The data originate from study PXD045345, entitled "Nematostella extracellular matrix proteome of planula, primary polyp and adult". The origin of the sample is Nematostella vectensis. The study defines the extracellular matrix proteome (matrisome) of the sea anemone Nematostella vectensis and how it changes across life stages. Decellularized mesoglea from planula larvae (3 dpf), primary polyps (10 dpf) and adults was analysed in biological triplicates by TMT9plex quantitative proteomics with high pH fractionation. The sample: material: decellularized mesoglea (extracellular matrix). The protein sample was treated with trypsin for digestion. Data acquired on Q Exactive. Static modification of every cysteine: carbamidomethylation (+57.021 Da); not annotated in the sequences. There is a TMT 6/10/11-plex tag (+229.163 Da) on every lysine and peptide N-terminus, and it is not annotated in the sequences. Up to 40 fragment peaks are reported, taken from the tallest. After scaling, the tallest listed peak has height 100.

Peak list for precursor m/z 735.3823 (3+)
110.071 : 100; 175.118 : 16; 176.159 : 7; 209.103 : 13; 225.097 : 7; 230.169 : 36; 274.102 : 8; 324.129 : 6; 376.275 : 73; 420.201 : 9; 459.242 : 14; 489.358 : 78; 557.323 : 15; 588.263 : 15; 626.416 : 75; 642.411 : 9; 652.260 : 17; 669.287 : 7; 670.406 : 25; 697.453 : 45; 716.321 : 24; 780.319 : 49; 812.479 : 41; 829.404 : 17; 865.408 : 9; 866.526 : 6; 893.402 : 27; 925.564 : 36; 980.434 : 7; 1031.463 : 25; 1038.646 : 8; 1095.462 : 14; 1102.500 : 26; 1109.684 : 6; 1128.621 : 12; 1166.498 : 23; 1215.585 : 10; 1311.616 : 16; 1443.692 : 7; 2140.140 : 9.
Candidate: M[Oxidation]CDQISDAILDAHLK
Match confidence: 0.90
Could also be: none in contention
PTMs: oxidation on M1
Formula: C88[13C]8H160N22[15N]2O30S2
Calculated mass: 2203.1383 Da
Precursor error: -6.0 ppm
Matched intensity: 84%
Bonds covered: 12 of 14
Measured neutral mass: 2203.125 Da
Order not shown by the fragments: M1-D3
What each peak is:
* 110.071 = immonium H
* 489.358 = y(2)
* 626.416 = y(3)
* 376.275 = y(1)
* 780.319 = b(4)
* 697.453 = y(4)
* 812.479 = y(5)
* 925.564 = y(6)
* 230.169 = tag ion
* 893.402 = b(5)
* 1102.500 = b(8)-CH4SO
* 1031.463 = b(7)-CH4SO
* 716.321 = b(4)-CH4SO
* 1166.498 = b(8)
* 652.260 = b(3)
* 829.404 = b(5)-CH4SO
* 588.263 = b(3)-CH4SO
* 1095.462 = b(7)
* 209.103 = internal AH
* 1215.585 = b(9)-CH4SO
* 865.408 = a(5)
* 1038.646 = y(7)
* 274.102 = internal SDA
* 1443.692 = b(11)-CH4SO
* 980.434 = b(6)
* 1109.684 = y(8)
* 324.129 = internal DAH